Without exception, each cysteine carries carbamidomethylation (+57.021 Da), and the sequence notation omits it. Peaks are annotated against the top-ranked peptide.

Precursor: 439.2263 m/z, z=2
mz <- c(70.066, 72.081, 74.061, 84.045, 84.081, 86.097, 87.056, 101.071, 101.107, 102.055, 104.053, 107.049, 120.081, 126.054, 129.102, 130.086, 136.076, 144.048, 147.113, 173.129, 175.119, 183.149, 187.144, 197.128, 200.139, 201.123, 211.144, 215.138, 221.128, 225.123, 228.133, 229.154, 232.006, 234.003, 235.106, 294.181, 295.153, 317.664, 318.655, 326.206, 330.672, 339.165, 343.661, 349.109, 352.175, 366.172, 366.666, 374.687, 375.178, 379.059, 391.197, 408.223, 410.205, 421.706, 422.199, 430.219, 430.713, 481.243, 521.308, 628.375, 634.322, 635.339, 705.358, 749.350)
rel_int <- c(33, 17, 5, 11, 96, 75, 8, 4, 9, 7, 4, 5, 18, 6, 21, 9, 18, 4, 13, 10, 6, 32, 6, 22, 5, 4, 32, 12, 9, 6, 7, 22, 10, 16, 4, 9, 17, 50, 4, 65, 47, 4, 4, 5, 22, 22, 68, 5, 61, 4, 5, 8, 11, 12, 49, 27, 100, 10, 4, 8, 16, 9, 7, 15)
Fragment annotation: imm. E-H2O (84.045); imm. K-NH3 (84.081); imm. L/I (86.097); imm. N (87.056); a1 (101.107); imm. E (102.055); imm. M (104.053); y1-H2O (129.102); y1-NH3 (130.086); y1 (147.113); y5^2 (317.664); b6^2 (366.172); y6-NH3^2 (366.666); y6^2 (375.178); prec-H2O^2 (430.219); prec-NH3^2 (430.713); y5 (634.322); y6 (749.350)
Shortlist:
1. KDELMNK [0.10]
2. KDEIMNK [0.10]
3. NQINNFK [0.10]
Precursor neutral mass: 876.438 Da

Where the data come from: Protease used: trypsin. Acquired on Q Exactive HF with HCD.